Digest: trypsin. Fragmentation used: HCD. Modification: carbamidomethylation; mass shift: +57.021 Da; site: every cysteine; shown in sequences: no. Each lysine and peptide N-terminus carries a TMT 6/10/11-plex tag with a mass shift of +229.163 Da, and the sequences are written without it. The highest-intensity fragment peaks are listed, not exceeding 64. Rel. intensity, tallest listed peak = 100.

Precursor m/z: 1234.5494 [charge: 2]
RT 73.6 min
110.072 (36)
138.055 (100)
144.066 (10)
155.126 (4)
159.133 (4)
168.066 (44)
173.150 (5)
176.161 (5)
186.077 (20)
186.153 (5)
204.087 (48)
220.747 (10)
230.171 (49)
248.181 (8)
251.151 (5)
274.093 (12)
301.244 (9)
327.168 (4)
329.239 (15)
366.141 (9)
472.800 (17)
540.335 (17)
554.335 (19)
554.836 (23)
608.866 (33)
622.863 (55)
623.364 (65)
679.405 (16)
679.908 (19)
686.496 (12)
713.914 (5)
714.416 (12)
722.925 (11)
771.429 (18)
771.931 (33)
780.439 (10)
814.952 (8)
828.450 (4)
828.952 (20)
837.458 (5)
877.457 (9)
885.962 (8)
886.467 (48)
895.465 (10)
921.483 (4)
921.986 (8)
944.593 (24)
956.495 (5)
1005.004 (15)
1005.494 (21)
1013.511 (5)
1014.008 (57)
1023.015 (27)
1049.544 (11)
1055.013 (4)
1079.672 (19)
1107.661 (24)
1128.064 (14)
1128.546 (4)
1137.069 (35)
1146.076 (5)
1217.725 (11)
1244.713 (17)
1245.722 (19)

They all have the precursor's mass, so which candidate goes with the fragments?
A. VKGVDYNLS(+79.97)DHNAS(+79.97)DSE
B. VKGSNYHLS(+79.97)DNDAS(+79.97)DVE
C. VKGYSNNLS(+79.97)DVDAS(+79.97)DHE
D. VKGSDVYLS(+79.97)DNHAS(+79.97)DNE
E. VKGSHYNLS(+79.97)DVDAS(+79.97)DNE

B = VKGSNYHLS(+79.97)DNDAS(+79.97)DVE.

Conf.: high
What each peak is: 110.072 is Imm-H, 230.171 is tag ion, 301.244 is a1, 329.239 is b1, 679.405 is b8(2+), 679.908 is b8(2+)+i, 686.496 is b2, 713.914 is b9-H3PO4(2+), 771.429 is b10-H3PO4(2+), 771.931 is b10-H3PO4(2+)+i, 828.450 is b11-H3PO4(2+), 885.962 is b12-H3PO4(2+), 921.483 is b13-H3PO4(2+), 921.986 is b13-H3PO4(2+)+i, 944.593 is b5, 1107.661 is b6, 1244.713 is b7, 1245.722 is b7+i